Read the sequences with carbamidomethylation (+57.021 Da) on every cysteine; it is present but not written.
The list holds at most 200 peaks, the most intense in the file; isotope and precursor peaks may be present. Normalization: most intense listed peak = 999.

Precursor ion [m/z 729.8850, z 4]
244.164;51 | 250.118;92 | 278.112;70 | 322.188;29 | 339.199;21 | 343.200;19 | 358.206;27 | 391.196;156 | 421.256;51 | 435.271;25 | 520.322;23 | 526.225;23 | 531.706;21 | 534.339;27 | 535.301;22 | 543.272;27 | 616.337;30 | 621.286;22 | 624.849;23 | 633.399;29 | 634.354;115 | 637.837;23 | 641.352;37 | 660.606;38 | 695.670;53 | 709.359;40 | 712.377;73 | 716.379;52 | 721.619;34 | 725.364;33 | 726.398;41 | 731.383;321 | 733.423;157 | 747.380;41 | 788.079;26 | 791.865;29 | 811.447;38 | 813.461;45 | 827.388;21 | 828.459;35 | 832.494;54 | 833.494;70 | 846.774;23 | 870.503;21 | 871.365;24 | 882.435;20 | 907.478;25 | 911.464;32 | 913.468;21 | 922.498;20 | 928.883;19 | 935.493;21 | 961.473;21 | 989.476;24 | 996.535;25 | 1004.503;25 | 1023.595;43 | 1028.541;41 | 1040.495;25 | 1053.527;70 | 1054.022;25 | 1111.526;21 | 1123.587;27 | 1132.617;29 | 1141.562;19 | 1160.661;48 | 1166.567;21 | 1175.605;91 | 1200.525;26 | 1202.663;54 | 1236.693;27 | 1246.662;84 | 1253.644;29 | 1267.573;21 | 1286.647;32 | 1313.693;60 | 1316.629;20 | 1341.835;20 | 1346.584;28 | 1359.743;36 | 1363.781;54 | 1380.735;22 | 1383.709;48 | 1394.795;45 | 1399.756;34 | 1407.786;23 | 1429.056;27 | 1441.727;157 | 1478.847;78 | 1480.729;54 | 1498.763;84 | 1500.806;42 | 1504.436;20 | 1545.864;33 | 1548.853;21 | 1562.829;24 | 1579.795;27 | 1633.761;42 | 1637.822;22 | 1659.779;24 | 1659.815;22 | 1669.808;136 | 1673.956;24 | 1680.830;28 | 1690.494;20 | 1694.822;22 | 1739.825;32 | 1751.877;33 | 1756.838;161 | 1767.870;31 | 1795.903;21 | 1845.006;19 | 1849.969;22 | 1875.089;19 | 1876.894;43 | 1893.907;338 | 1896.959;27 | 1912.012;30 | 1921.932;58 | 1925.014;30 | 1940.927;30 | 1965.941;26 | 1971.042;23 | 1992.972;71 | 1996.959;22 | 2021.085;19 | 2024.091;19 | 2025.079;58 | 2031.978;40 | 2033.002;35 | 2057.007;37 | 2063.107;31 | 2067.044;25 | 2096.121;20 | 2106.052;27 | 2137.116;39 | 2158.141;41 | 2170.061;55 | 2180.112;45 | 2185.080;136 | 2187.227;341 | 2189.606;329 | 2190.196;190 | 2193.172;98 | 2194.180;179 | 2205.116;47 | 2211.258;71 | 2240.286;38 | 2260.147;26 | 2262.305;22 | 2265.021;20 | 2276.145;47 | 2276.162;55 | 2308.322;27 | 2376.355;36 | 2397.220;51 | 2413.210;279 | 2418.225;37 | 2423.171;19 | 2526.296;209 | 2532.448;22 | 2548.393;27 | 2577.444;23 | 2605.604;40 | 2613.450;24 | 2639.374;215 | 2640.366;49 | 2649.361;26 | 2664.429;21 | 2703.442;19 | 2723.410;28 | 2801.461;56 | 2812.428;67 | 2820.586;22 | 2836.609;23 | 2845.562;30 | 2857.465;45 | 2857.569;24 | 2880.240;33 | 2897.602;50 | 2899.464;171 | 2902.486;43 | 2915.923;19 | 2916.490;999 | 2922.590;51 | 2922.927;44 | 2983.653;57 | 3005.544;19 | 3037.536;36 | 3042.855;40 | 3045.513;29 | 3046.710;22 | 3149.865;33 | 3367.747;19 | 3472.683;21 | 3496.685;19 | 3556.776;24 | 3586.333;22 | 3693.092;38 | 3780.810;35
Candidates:
1) NYILHAVLVHSGDNHGGHYVVYLNPK, probability 90%
Mods: none | Elemental formula: C134H198N38O36 | Theoretical neutral mass: 2915.4831 Da | Backbone bonds with an ion: 19 of 25 | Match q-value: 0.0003 | Organism: Mus musculus | Precursor neutral mass: 2915.511 Da | Specificity: one end was not made by the enzyme | Order not fixed by the main ion series: N1-Y2, G12-N14, Y22-L23, P25-K26
Identified fragments:
  244.164 y2
  250.118 a2
  278.112 b2
  322.188 int. LHA
  358.206 y3
  391.196 b3
  421.256 int. LHAV
  435.271 int. ILHA
  634.354 y5
  695.670 b19³⁺
  712.377 b6
  725.364 parent-H2O⁴⁺
  733.423 y6
  811.447 b7
  832.494 y7
  961.473 b18²⁺
  1023.595 b9
  1053.527 y19²⁺
  1054.022 y19²⁺ 13C
  1132.617 y9
  1160.661 b10
  1246.662 y11
  1383.709 y12
  1480.729 y13-NH3
  1669.808 y15
  1739.825 y16-NH3
  1756.838 y16
  1767.870 b17-NH3
  1876.894 y17-NH3
  1893.907 y17
  1921.932 b18
  1992.972 y18
  2106.052 y19
  2205.116 y20
  2276.162 y21
  2413.210 y22
  2526.296 y23
  2639.374 y24
  2640.366 y24 13C
  2916.490 parent

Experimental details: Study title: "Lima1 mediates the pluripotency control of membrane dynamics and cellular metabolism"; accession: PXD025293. Species sampled: Mus musculus. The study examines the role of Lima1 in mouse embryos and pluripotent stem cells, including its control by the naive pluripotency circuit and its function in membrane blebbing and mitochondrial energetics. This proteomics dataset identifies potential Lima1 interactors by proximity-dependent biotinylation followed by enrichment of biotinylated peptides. Recorded for this sample: treatment: proximity-dependent biotinylation of Lima1 interactors; extract: anti-biotin antibody enrichment of biotinylated peptides. Proteins were subjected to digestion with trypsin. The instrument used was timsTOF Pro. Where isotope peaks gave a fragment's charge, it was converted to its singly charged m/z.